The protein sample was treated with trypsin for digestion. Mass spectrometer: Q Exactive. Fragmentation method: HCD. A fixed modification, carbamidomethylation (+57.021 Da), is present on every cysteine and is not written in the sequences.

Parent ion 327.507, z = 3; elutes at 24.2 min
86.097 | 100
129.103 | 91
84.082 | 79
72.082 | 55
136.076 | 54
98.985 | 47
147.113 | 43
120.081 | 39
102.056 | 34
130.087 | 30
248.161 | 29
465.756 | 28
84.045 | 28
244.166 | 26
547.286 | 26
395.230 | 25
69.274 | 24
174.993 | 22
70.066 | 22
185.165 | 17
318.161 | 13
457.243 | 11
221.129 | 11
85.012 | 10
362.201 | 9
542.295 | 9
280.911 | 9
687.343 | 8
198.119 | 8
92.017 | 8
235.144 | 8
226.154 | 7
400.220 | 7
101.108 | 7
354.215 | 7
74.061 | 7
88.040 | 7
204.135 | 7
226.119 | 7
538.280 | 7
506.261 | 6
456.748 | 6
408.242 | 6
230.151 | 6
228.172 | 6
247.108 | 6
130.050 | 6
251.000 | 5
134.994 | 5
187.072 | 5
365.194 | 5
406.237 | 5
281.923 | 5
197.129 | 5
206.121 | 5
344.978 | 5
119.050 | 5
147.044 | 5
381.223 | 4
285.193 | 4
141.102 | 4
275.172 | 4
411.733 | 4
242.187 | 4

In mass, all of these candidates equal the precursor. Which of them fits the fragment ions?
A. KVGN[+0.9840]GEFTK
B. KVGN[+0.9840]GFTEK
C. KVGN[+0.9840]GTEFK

A fits best. Totals of matched b and y ions: 9 for A, 6 for B and 7 for C.

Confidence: confident
Fragment assignments: y1 (147.113) | y1 2+ (74.061) | y2 (248.161) | y3 (395.230) | y3 2+ (198.119) | b2 (228.172) | b3 (285.193) | b4 (400.220) | b5 (457.243) | y1-H2O (129.103) | y1-NH3 (130.087) | y2-H2O (230.151) | y4-H2O (506.261) | a1 (101.108) | imm(V) (72.082) | imm(E-H2O) (84.045) | imm(K-NH3) (84.082) | imm(E) (102.056) | imm(F) (120.081)